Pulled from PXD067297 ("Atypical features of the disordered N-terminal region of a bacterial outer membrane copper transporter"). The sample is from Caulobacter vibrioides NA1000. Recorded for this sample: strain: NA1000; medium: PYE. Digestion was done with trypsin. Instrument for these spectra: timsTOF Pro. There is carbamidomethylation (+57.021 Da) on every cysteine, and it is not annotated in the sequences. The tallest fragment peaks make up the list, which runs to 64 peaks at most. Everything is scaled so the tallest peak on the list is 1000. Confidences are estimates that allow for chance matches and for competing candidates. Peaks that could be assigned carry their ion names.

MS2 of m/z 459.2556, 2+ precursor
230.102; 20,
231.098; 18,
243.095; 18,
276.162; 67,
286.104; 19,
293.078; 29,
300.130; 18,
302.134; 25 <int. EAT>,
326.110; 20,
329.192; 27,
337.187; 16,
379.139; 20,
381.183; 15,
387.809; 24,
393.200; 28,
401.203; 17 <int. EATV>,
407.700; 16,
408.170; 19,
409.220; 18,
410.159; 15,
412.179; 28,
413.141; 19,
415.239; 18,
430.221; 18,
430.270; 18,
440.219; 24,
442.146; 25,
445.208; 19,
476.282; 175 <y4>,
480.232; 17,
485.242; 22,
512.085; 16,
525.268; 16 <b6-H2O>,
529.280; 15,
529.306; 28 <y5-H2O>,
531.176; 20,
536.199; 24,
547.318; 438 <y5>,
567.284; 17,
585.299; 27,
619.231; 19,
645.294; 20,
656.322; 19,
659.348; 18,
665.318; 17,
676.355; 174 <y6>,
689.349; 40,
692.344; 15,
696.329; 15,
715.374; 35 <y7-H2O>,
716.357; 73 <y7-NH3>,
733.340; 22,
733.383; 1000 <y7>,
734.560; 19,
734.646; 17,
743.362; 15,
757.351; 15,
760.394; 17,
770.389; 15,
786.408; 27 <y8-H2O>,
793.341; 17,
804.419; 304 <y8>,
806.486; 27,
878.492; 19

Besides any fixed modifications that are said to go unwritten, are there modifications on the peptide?
Negative.

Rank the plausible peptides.
1. LAGEATVTR 99%